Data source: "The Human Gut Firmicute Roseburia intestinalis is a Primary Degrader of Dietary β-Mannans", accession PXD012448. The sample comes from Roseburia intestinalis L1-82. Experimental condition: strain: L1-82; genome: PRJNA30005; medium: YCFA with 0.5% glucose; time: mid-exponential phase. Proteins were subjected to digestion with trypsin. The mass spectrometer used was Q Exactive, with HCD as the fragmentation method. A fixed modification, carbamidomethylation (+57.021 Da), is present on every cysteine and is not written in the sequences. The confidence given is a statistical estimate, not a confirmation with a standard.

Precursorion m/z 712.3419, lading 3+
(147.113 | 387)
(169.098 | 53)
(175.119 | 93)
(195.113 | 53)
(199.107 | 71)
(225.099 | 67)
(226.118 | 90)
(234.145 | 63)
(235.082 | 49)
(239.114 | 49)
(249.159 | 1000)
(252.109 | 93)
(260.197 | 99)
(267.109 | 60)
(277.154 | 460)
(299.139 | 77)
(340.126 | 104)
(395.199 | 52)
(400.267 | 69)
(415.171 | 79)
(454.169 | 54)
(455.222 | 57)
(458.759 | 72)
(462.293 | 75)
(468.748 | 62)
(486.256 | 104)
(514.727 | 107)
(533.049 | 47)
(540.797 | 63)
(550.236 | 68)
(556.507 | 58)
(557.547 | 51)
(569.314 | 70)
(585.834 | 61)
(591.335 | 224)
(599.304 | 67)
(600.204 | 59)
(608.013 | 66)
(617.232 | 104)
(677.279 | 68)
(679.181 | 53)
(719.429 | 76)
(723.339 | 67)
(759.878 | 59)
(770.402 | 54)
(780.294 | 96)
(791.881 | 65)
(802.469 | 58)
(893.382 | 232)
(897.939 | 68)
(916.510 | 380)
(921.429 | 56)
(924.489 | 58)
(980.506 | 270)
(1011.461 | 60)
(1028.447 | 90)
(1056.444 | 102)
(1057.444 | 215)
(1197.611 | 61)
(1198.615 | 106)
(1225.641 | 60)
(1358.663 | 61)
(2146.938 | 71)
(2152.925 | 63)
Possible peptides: {"IYYNHSDYVGGM(ox)KETTLK": "very high, 99%"}
Modified residues: oxidation on M12
Calculated mass: 2134.0041 Da
Precursor mass error: -0.1 ppm
Explained intensity: 56%
Bonds covered: 10 of 17
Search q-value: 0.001
Species: Roseburia intestinalis
Residues the ladder does not order: Y3-D7, G10-M12
Matched peaks: a2 at 249.159; b2 at 277.154; y1 at 147.113; y9-64 at 916.510; y9 at 980.506; b7 at 893.382; y5 at 591.335; int(HSD) at 340.126; b8 at 1056.444; y2 at 260.197; int(NH) at 252.109; a8 at 1028.447; int(YNH) at 415.171; y6 at 719.429; y4 at 462.293; int(HS) at 225.099; y17^2 at 1011.461; y7-64 at 802.469; y16-17^2 at 921.429; int(NHSD) at 454.169